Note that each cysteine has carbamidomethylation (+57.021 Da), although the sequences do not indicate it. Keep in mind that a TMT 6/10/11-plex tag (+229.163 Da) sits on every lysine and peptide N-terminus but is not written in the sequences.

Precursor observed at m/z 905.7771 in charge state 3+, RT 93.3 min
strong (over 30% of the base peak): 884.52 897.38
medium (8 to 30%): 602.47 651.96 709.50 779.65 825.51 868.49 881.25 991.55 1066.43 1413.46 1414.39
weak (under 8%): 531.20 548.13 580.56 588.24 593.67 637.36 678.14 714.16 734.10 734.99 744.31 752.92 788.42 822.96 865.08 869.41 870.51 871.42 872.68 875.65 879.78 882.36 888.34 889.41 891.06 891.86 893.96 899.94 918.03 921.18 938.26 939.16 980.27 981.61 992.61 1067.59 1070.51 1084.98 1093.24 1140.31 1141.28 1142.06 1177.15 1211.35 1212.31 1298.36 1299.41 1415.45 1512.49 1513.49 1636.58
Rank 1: TAEFFLQHVDSACVFWNASTR [high]
Mods: only the fixed ones; Chemical formula: C120[13C]4H180N31[15N]O35S; Intensity explained: 44%; Bond coverage: 13 of 20; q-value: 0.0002; Organism: Mus musculus; Observed mass: 2714.309 Da; Stretches of unproven order: T1-F4, F5-L6, N17-A18, S19-R21
Assigned peaks: 548.13: y5, 602.47: b8++, 651.96: b9++, 678.14: b4, 709.50: b10++, 734.10: y6, 734.99: y6 isotope, 752.92: b11++, 779.65: b12-H2O++ or b12-NH3++, 788.42: b12++, 825.51: y14++, 868.49: b13++, 881.25: y7, 882.36: y7 isotope, 889.41: y15++, 918.03: b14++, 938.26: b6, 939.16: b6 isotope, 980.27: y8, 991.55: b15++, 1066.43: b7, 1067.59: b7 isotope, 1140.31: y9, 1141.28: y9 isotope, 1177.15: b18++, 1298.36: y11, 1413.46: y12, 1512.49: y13

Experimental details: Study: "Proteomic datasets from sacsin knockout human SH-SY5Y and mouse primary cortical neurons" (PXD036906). The sample material stems from Mus musculus. The protein sample was treated with trypsin for digestion. Fragmentation method: CID. Fragments were measured at unit resolution, so match them within 0.5 m/z.